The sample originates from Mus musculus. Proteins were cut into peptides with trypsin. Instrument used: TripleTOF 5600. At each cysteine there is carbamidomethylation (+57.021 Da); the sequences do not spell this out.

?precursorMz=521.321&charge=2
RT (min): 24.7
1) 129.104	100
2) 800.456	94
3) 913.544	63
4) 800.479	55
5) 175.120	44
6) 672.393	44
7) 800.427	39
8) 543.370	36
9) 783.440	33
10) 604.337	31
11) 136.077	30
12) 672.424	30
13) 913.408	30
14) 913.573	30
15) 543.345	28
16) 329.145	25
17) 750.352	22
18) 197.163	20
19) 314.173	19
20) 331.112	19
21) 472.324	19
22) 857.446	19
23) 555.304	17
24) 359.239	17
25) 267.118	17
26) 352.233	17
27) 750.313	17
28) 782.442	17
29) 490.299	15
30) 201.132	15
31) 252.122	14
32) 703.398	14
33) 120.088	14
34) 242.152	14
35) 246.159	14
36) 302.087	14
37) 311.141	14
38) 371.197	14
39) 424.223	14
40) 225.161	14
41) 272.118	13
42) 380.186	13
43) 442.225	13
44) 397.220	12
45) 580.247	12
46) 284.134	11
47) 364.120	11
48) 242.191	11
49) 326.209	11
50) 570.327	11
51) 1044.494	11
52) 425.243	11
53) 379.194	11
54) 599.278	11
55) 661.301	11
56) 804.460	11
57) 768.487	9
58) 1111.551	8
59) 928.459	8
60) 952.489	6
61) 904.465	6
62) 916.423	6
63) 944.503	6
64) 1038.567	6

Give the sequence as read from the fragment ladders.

With a charge of 2+, the precursor at m/z 521.321 amounts to 1040.627 Da as a neutral molecule.

Starting from water plus a proton (19.018), the y series reads from the C-terminus:
y1 175.120: +156.102 = R
y2 246.159: +71.039 = A
y3 359.239: +113.080 = L/I
y4 472.324: +113.085 = L/I
y5 543.370: +71.046 = A
y6 672.393: +129.023 = E
y7 800.456: +128.063 = Q
y8 913.544: +113.088 = L/I
From the final y ion to the full peptide (MH+): 128.09 = K

b ladder from the N-terminus, baseline proton = 1.007:
b2 242.191: +241.184 = a gap that may be K + L/I (this step gives no order)
b ion 570.327: +328.136 = an unresolved gap

The matching sequence is KLQEALIAR, which has a calculated mass of 1040.634 Da. The steps do not tell L from I, so the letters chosen there are not shown by the ladders.

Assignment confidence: very strong
Annotation:
y1: 175.120
y2: 246.159
y3: 359.239
y4: 472.324
y5: 543.370
y6: 672.393
y7: 800.456
y8: 913.544
b2: 242.191
b5: 570.327
y7-H2O: 782.442
y7-NH3: 783.440
b2-NH3: 225.161
b3-H2O: 352.233
int. EAL: 314.173
int. QEA: 329.145